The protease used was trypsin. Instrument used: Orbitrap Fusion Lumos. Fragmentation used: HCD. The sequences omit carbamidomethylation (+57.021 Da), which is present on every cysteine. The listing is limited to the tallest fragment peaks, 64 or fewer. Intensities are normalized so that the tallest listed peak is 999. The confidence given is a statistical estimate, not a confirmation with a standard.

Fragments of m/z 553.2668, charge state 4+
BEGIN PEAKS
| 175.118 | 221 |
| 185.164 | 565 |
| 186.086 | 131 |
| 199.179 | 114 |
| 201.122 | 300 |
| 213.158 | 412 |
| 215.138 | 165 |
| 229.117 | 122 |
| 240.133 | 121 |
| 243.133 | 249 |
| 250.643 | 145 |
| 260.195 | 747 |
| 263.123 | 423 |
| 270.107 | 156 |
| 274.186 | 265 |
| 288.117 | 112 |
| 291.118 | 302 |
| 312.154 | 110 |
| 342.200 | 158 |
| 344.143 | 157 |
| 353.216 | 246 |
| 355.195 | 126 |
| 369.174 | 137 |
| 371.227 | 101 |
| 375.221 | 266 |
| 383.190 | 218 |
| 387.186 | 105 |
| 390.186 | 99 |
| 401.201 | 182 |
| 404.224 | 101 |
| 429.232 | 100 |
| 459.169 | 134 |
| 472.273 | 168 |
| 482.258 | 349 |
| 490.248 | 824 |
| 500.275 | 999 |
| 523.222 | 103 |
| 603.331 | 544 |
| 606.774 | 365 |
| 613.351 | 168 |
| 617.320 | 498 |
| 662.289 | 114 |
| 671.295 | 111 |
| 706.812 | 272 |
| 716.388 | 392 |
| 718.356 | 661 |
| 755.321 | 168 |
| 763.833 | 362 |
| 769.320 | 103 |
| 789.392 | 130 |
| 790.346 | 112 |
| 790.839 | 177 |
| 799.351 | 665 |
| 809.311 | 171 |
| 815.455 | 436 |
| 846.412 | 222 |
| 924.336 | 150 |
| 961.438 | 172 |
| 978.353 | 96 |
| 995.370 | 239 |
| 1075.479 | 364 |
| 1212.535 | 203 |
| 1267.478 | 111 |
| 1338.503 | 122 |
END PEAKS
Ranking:
  VLESAIANAEHNDGADIDDLK (prob. 99%)
PTMs: none
Chemical formula: C92H148N26O37
Precursor error: -5.3 ppm
Cleavages seen: 17 of 20
Order not fixed by the main ion series: V1-L2, A5-I6, L20-K21
Interpreted peaks:
| m/z | ion |
|---|---|
| 185.164 | a2+ |
| 186.086 | internal AN |
| 201.122 | internal DI-CO |
| 213.158 | b2+ |
| 215.138 | internal LE-CO |
| 229.117 | internal DI |
| 243.133 | internal LE |
| 260.195 | y2+ |
| 270.107 | internal ESA-H2O |
| 288.117 | internal ESA |
| 342.200 | b3+ |
| 344.143 | internal DID |
| 375.221 | y3+ |
| 401.201 | internal LESA |
| 429.232 | b4+ |
| 459.169 | internal DIDD |
| 482.258 | b5-H2O+ |
| 490.248 | y4+ |
| 603.331 | y5+ |
| 606.774 | y11++ |
| 613.351 | b6+ |
| 662.289 | y12-H2O++ |
| 671.295 | y12++ |
| 706.812 | y13++ |
| 718.356 | y6+ |
| 755.321 | y14-NH3++ |
| 763.833 | y14++ |
| 789.392 | y7+ |
| 790.346 | y15-H2O++ |
| 790.839 | y15-NH3++ |
| 799.351 | y15++ |
| 846.412 | y8+ |
| 961.438 | y9+ |
| 1075.479 | y10+ |
| 1212.535 | y11+ |